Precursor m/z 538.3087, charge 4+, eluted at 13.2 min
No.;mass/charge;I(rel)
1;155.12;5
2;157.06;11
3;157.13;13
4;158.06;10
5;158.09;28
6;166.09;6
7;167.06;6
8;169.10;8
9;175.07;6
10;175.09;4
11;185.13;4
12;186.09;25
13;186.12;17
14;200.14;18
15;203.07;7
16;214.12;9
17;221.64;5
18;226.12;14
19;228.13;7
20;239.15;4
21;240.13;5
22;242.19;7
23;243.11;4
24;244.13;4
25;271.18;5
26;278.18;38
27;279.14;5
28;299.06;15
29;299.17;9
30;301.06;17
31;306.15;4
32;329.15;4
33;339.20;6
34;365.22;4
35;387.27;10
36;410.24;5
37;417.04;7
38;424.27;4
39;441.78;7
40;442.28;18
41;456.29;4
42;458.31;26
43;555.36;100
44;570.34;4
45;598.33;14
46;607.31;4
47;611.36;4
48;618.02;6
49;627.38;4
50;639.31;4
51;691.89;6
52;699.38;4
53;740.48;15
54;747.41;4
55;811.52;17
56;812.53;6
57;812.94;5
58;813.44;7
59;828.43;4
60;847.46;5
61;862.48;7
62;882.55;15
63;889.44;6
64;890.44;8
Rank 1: NALKVNQEENKAAGKPAVRL (0.99)
Elemental formula: C92H160N30O29 | Bonds covered: 11 of 19 | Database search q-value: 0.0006 | Taxon: Nitrospira moscoviensis | Observed mass: 2149.206 Da
Ion assignments:
387.27,y3 +VRL
458.31,y4 +A
555.36,y5 +P
278.18,y5^2+
740.48,y7 +GK
811.52,y8 +A
271.18,y8^3+
882.55,y9 +A
441.78,y9^2+
627.38,y12^2+ +ENK
691.89,y13^2+ +E
862.48,y16^2+ +VNQ
618.02,y17^3+ +K
186.09,b2 +NA
299.17,b3 +L
747.41,y14-17^2+
410.24,b4-17
158.09,a2
157.13,internal AL-28
169.10,internal PA
185.13,internal AL
186.12,internal GK
200.14,internal KA
214.12,internal VN
242.19,internal LK
243.11,internal NQ
424.27,internal PAVR

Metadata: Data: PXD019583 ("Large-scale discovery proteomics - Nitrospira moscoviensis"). organism=Nitrospira moscoviensis. Recorded for this sample: strain: M-1; genome: NZ_CP011801.1; material: cells; medium: NOB mineral salts medium with nitrite; setting: membrane bioreactor, steady state; extract: membrane protein fraction (DDM solubilised). enzyme=chymotrypsin. Instrument of acquisition: Q Exactive.